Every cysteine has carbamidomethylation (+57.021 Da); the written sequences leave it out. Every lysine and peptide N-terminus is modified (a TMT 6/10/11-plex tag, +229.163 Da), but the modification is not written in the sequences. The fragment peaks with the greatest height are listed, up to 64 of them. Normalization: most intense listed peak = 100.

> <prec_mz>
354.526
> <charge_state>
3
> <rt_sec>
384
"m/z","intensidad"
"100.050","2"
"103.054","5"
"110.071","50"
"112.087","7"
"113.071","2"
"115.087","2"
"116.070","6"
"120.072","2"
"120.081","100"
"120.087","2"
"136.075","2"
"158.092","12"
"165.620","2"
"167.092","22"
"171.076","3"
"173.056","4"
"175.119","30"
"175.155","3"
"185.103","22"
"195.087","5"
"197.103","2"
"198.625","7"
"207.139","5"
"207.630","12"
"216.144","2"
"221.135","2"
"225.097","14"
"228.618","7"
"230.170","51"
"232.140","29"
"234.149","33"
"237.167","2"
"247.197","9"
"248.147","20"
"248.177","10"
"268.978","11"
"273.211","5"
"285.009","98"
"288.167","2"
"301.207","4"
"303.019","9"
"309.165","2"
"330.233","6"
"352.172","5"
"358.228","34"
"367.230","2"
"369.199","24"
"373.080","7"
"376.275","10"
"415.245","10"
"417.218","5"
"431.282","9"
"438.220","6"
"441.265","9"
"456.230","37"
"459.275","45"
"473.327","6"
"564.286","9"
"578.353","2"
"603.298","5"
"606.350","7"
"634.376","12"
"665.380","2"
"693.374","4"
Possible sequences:
  QTFSHGR | secure
Modified residues: only the fixed ones; Backbone bonds with an ion: 6 of 6; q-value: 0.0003; Taxon: Qipengyuania flava; Residues whose order the peaks leave open: none
Fragment matches: 110.071 is H immonium, 112.087 is R-NH3 immonium, 120.081 is F immonium, 158.092 is y1-NH3, 167.092 is int. HG-CO, 175.119 is y1, 185.103 is y3 2+, 195.087 is int. HG, 197.103 is int. SH-CO, 225.097 is int. SH, 228.618 is y4 2+, 230.170 is whole tag, 232.140 is y2, 330.233 is a1, 352.172 is y3-NH3, 358.228 is b1, 369.199 is y3, 431.282 is a2, 438.220 is y4-H2O, 441.265 is b2-H2O, 456.230 is y4, 459.275 is b2, 578.353 is a3, 603.298 is y5, 665.380 is a4, 693.374 is b4

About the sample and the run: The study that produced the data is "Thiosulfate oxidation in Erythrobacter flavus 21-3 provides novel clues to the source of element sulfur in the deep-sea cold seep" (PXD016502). This one is from Qipengyuania flava. Sample conditions: strain: 21-3; genome: CP032228; material: cells; genotype: wild type; medium: 2216E marine broth in artificial seawater. The protein sample was treated with trypsin for digestion. Spectra were acquired by HCD fragmentation; the instrument was Q Exactive Plus.